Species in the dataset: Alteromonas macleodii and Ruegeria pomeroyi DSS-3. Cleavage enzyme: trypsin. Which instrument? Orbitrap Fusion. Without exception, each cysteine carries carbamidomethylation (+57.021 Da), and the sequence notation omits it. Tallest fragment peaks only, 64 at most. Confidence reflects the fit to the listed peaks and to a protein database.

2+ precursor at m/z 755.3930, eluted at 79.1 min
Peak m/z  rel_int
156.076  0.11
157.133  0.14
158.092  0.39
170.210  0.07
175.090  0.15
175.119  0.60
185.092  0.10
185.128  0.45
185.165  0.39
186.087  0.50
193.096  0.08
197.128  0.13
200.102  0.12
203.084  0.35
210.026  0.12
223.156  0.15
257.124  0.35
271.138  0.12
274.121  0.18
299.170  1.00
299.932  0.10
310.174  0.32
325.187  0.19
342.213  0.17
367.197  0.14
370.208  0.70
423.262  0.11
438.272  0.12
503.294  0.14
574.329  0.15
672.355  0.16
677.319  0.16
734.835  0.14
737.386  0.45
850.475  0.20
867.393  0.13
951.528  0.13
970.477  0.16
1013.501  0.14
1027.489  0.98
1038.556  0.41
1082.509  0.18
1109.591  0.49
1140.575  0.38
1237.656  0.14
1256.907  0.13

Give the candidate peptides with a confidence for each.
1. LANALGSEETTLYK (0.99)

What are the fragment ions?
299.17 b3 | 1027.49 y9 | 370.21 b4 | 185.13 b2 | 1140.58 y10 | 257.12 internal ANA | 310.17 y2 | 342.21 a4 | 970.48 y8 | 157.13 a2 | 423.26 y3